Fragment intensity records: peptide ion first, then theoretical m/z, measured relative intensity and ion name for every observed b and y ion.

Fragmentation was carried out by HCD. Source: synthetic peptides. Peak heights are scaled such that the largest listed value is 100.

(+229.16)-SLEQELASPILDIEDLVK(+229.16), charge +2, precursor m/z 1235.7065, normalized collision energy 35
317.2022	30	b1
376.2757	100	y1
430.2863	22	b2
475.3441	28	y2
559.3289	46	b3
588.4282	58	y3
687.3875	26	b4
703.4551	22	y4
816.4301	72	b5
832.4977	17	y5
929.5141	55	b6
945.5818	26	y6
1000.5513	64	b7
1060.6088	21	y7
1087.5833	46	b8
1173.6929	11	y8
1297.7201	10	b10
1383.8296	31	y10
1410.8042	4	b11
1470.8617	15	y11
1525.8311	6	b12
1541.8988	8	y12

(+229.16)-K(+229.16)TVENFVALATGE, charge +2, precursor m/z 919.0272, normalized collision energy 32
148.0604	3	y1
205.0819	6	y2
306.1296	9	y3
377.1667	3	y4
490.2508	1	y5
561.2878	1	y6
587.4281	2	b1
589.3527	40	b6++
638.8869	52	b7++
674.4055	100	b8++
730.9475	29	b9++
766.4661	12	b10++
816.9899	2	b11++
916.5868	1	b4
1030.6298	2	b5
1177.6981	2	b6
1276.7666	2	b7
1347.8037	2	b8

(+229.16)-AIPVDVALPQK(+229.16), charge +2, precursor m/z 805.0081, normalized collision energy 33
301.2073	69	b1
376.2757	16	y1
414.2914	100	b2
504.3343	2	y2
511.3441	2	b3
598.3660	1	y9++
601.3871	76	y3
610.4125	4	b4
714.4711	9	y4
725.4395	15	b5
785.5082	7	y5
824.5079	4	b6
884.5767	7	y6
895.5450	8	b7
999.6036	3	y7
1008.6291	8	b8
1195.7247	15	y9

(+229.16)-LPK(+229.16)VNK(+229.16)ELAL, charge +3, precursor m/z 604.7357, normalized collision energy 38
132.1019	2	y1
203.1390	3	y2
343.2543	71	b1
399.2861	6	b3++
440.3070	1	b2
448.8203	6	b4++
505.8418	7	b5++
686.9500	3	y8++
735.4764	100	y9++
748.9920	5	b7++
802.5236	3	y5
805.5341	2	b8++
896.6334	1	b4
916.5665	6	y6
1015.6349	3	y7

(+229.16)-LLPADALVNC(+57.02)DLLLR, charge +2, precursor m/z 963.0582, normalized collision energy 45
175.1190	41	y1
288.2030	6	y2
343.2543	100	b1
401.2871	5	y3
456.3383	33	b2
514.3712	39	y4
624.4282	2	b4
629.3981	3	y5
739.4551	26	b5
789.4287	3	y6
810.4922	17	b6
903.4717	3	y7
923.5764	8	b7
1002.5401	3	y8
1115.6241	1	y9
1186.6613	10	y10
1301.6882	1	y11
1469.7781	3	y13

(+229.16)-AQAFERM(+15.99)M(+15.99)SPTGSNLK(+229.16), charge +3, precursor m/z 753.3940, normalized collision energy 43
301.2073	73	b1
302.2050	6	y3++
376.2757	73	y1
429.2659	93	b2
466.7612	10	b6++
489.3598	27	y2
500.3030	100	b3
590.3157	3	y9++
603.4027	15	y3
647.3714	64	b4
690.4348	12	y4
747.4562	32	y5
776.4140	52	b5
848.5039	9	y6
932.5151	3	b6
945.5566	20	y7
1032.5887	5	y8

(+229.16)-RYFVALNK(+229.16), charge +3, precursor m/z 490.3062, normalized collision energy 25
193.6393	7	b1++
245.6630	8	y2++
275.1710	8	b2++
302.2050	18	y3++
337.7236	5	y4++
348.7052	15	b3++
376.2757	39	y1
398.2394	38	b4++
433.7579	100	b5++
547.3214	33	b7++
603.4027	66	y3
674.4398	55	y4
696.4031	5	b3
773.5082	9	y5
866.5086	23	b5
920.5767	6	y6
979.5927	7	b6

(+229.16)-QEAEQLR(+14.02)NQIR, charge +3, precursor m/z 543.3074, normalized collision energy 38
175.1190	100	y1
288.2030	24	y2
358.2288	25	b1
416.2616	14	y3
471.2856	43	y7++
487.2714	58	b2
530.3045	51	y4
535.8069	5	y8++
549.8089	8	b7++
558.3085	54	b3
571.3254	28	y9++
606.8303	24	b8++
635.8467	23	y10++
670.8596	88	b9++
687.3511	53	b4
727.4017	45	b10++
815.4097	29	b5
928.4937	9	b6

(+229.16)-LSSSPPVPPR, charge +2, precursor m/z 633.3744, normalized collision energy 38
175.1190	33	y1
272.1717	9	y2
343.2543	37	b1
369.2245	60	y3
430.2863	21	b2
517.3184	22	b3
565.3456	8	y5
604.3503	100	b4
662.3984	45	y6
749.4304	11	y7
836.4625	12	y8
897.5243	57	b7
923.4945	56	y9

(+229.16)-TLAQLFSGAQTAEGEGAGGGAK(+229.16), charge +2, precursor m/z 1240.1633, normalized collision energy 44
331.2179	78	b1
376.2757	40	y1
444.3019	70	b2
447.3128	13	y2
504.3343	13	y3
515.3391	86	b3
561.3558	14	y4
618.3773	24	y5
643.3976	100	b4
689.4144	10	y6
746.4358	20	y7
756.4817	35	b5
903.5501	13	b6
932.4999	14	y9
990.5822	8	b7
1047.6036	7	b8
1061.5425	5	y10
1118.6407	6	b9
1132.5796	4	y11
1233.6273	5	y12
1246.6993	2	b10

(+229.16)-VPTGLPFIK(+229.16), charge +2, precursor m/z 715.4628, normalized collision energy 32
329.2386	100	b1
367.2441	3	y4++
376.2757	20	y1
426.2914	1	b2
489.3598	9	y2
527.3391	3	b3
551.3471	9	y8++
584.3605	8	b4
636.4282	3	y3
697.4446	21	b5
733.4810	71	y4
846.5651	3	y5
903.5865	7	y6
941.5658	4	b7
1004.6342	4	y7
1054.6498	5	b8
1101.6869	98	y8